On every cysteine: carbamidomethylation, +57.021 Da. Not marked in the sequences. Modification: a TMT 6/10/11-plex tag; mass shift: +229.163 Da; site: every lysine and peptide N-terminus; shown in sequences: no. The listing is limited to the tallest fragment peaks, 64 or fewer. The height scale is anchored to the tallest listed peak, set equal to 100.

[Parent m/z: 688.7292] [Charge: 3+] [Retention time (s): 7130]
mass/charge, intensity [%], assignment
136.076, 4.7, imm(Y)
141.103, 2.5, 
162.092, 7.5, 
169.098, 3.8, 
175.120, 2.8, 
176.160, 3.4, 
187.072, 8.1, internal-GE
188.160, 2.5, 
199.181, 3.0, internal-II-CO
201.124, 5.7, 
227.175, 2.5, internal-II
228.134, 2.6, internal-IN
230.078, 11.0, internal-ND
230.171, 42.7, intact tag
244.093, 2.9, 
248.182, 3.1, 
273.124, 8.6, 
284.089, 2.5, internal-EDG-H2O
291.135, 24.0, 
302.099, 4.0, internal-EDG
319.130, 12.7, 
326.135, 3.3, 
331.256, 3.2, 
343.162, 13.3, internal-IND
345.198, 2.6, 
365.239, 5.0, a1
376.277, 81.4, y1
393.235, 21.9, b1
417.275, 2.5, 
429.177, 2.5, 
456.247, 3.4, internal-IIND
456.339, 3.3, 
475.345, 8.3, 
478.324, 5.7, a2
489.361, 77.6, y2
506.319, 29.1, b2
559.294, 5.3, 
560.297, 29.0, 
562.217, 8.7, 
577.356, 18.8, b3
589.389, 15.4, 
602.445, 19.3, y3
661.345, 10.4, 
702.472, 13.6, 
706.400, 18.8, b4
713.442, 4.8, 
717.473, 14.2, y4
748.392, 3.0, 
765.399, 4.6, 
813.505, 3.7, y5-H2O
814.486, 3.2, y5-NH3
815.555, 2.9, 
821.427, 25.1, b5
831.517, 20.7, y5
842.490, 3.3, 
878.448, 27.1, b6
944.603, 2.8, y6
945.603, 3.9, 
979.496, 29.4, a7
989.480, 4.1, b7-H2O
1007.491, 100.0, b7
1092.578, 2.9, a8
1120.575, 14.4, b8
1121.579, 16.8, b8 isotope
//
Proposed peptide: YIAEDGEIINDILK
Conf.: high
Close rivals: nothing close
Chemical formula: C88[13C]8H156N18[15N]2O29; Error: +4.9 ppm; Protein match: CD109 antigen (Cd109, Q8R422)

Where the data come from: The sample was taken from Mus musculus. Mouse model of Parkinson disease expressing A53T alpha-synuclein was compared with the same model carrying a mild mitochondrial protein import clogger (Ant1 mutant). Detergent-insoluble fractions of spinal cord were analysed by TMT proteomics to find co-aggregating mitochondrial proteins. Recorded for this sample: material: spinal cord, Triton X-100 insoluble fraction; extract: 0.5% Triton X-100 insoluble fraction. Cleaved with trypsin. Measured on Orbitrap Fusion Lumos.